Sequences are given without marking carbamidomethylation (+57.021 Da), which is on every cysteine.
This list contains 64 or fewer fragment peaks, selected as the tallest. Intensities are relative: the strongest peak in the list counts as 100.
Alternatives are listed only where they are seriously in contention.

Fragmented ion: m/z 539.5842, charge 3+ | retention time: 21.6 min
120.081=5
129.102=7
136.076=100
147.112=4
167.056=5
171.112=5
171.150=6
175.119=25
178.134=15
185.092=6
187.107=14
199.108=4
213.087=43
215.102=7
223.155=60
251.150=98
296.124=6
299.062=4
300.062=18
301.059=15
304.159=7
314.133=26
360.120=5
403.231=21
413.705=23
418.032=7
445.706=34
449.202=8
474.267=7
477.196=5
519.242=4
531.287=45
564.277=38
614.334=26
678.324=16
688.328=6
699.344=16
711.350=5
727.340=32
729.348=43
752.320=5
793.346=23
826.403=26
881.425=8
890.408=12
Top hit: HLPTDYPDM[Oxidation]GAVER
Match probability: 0.99
Mods: oxidation on M9; Formula: C69H105N19O24S; Calculated monoisotopic mass: 1615.7301 Da; Precursor mass error: +0.4 ppm; Bond coverage: 10 of 13; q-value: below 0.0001; Source protein: Phospho-2-dehydro-3-deoxyheptonate aldolase (CCNA_02385, A0A0H3CBY3); Protein positions: 17-30; Species: Caulobacter vibrioides; Precursor neutral mass: 1615.731 Da; Residues the ladder does not order: H1-L2, P3-D5
Explained peaks: 136.076 imm(Y), 171.112 int(AV), 175.119 y1, 185.092 int(PD-CO), 199.108 int(PT), 213.087 int(PD), 223.155 a2, 251.150 b2, 296.124 int(PTD-H2O), 304.159 y2, 314.133 int(PTD), 360.120 int(PDM[Oxidation]), 403.231 y3, 413.705 y8-CH4SO²⁺, 445.706 y8²⁺, 474.267 y4, 477.196 int(PTDY), 531.287 y5, 564.277 b5, 678.324 y6, 699.344 a6, 727.340 b6, 729.348 y7-CH4SO, 793.346 y7, 826.403 y8-CH4SO, 890.408 y8

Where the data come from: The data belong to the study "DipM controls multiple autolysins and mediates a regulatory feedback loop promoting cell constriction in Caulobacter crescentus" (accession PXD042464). Material from Caulobacter vibrioides was analysed. Sample details: strain: NA1000 derivative; material: cells; extract: anti-FLAG co-immunoprecipitation after formaldehyde crosslinking. Digestion: trypsin. Instrument used: Q Exactive Plus. Fragmentation used: HCD.